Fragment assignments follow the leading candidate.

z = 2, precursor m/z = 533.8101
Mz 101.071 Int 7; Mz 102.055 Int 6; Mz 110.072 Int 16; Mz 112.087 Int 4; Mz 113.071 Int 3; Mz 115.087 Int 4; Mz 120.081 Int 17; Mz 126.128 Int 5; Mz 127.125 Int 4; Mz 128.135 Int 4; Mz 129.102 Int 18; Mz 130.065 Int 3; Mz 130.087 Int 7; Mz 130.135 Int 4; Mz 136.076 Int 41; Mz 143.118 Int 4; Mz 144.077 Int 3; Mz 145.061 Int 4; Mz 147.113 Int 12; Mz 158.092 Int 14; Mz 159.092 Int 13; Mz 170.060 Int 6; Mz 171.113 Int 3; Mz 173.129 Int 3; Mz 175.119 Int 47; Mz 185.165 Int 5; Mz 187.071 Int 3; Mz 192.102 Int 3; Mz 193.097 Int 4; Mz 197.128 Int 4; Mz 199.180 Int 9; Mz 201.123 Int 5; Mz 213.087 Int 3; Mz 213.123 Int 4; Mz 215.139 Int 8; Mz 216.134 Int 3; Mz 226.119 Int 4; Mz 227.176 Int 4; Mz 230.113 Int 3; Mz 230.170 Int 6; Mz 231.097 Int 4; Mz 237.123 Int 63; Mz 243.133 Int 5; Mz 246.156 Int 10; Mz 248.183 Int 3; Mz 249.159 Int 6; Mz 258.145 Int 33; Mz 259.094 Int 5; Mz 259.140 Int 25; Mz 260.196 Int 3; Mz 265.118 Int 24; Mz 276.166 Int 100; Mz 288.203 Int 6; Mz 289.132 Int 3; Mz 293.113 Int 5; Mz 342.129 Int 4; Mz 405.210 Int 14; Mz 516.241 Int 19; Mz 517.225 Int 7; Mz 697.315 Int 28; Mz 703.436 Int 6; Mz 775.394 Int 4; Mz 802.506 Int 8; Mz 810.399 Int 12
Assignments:
* 147.11 = y_1 +K
* 260.20 = y_2 +L
* 703.44 = y_6
* 802.51 = y_7 +V
* 265.12 = b_2 +TY
* 129.10 = y_1-H2O
* 130.09 = y_1-NH3
* 237.12 = a_2
* 101.07 = Imm-Q
* 136.08 = Imm-Y
What it could be:
- TYVTQTLLK | 98%
Calculated mass: 1065.6070 Da
Explained intensity: 26%
Bonds covered: 4 of 8
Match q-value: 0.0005
Precursor neutral mass: 1065.606 Da

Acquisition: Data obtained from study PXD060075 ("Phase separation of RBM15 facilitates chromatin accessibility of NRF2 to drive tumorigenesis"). Sample from Homo sapiens. The sample: extract: immunoprecipitate, in-gel digest. The protein sample was treated with trypsin for digestion. Spectra from Q Exactive, fragmentation method HCD.